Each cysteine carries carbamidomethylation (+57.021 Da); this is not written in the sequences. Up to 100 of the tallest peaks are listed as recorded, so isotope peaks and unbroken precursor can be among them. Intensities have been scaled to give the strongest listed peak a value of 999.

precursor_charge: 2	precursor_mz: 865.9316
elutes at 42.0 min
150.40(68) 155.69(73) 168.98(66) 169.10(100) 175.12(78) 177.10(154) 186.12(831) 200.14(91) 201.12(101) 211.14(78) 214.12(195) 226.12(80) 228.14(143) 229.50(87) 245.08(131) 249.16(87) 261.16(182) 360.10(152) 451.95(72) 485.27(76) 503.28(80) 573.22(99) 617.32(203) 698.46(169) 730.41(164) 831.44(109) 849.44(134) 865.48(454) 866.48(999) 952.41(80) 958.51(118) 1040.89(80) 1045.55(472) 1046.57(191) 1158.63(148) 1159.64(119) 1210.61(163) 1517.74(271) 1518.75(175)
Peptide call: NVDDEISDILNEINK, very strong
Mods: none; Calculated monoisotopic mass: 1729.8370 Da; Bonds covered: 8 of 14; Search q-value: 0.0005; Measured neutral mass: 1729.849 Da
Ions assigned:
186.12,a2
200.14,int. LN-CO
201.12,int. IS
214.12,b2
228.14,int. LN
245.08,int. DE
261.16,y2
360.10,int. DDE
485.27,y4-H2O
503.28,y4
573.22,b5
617.32,y5
730.41,y6
958.51,y8
1045.55,y9
1158.63,y10
1159.64,y10 iso1
1517.74,y13
1518.75,y13 iso1

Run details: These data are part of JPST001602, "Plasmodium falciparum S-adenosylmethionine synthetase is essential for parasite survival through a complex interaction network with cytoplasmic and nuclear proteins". Sample conditions: organism: Plasmodium falciparum; strain: NF54; extract: streptavidin pull-down of biotinylated proteins; method: nanoLC-MS/MS Orbitrap Exploris 480 DDA positive mode. Digested with trypsin. The experiment used HCD for fragmentation.